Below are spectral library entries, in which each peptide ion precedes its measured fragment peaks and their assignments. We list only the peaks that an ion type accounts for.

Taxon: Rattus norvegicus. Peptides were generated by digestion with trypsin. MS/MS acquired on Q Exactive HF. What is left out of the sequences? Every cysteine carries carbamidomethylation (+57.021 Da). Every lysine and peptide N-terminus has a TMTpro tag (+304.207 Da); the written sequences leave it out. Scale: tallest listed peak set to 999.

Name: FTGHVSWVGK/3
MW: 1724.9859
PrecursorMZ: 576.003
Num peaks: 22
110.071 999 Imm-H
120.081 77 Imm-F
159.092 111 Imm-W
187.108 47 int(VS)
246.124 37 int(SW-CO)
274.118 41 int(SW)
305.214 110 whole tag
451.319 293 y1
452.282 51 b1
508.341 551 y2
551.291 39 b7-H2O(2+)
553.331 53 b2
592.341 53 b3-H2O
607.410 277 y3
610.351 800 b3
719.415 448 a4
747.410 937 b4
793.489 114 y4
846.479 160 b5
880.521 190 y5
915.500 336 b6-H2O
933.510 280 b6
Chance of being right: 0.99

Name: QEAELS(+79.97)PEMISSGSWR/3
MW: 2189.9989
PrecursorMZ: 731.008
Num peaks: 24
175.119 219 y1
199.108 91 int(PE-CO)
227.102 172 int(PE)
305.214 60 whole tag
433.272 141 b1
505.251 119 y4
562.315 321 b2
592.283 210 y5
633.352 347 b3
679.315 999 y6
734.401 104 a4
762.394 830 b4
792.399 639 y7
875.478 144 b5
923.439 582 y8
944.500 356 b6-H3PO4
1034.471 82 y9-H2O
1041.553 343 b7-H3PO4
1052.482 331 y9
1149.534 165 y10
1170.595 664 b8-H3PO4
1218.559 109 y11-H3PO4
1301.634 103 b9-H3PO4
1331.640 67 y12-H3PO4
Chance of being right: 0.99